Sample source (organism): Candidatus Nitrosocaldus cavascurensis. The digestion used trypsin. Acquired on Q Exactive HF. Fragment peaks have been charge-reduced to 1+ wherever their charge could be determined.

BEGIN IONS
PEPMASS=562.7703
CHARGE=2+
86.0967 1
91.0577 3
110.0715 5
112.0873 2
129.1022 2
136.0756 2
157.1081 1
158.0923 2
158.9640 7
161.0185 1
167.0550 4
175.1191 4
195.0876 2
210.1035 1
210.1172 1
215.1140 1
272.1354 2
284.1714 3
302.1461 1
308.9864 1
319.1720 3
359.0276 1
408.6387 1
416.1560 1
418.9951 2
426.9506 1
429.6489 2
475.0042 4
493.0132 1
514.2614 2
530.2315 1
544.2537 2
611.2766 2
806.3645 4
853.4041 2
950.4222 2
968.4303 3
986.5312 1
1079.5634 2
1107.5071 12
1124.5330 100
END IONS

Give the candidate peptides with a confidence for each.
RDLEYESGR, 0.99

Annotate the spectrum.
imm. L/I 86.0967
imm. R-NH3 112.0873
imm. Y 136.0756
y1-H2O 157.1081
y1-NH3 158.0923
y1 175.1191
y2-NH3 215.1140
b2 272.1354
y3-NH3 302.1461
y3 319.1720
b4 514.2614
y5 611.2766
b6 806.3645
y7 853.4041
b8 950.4222
y8 968.4303
precursor 1124.5330

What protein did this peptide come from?
Uncharacterized protein (NCAV_1181, A0A2K5ARR9), residues 48 to 56.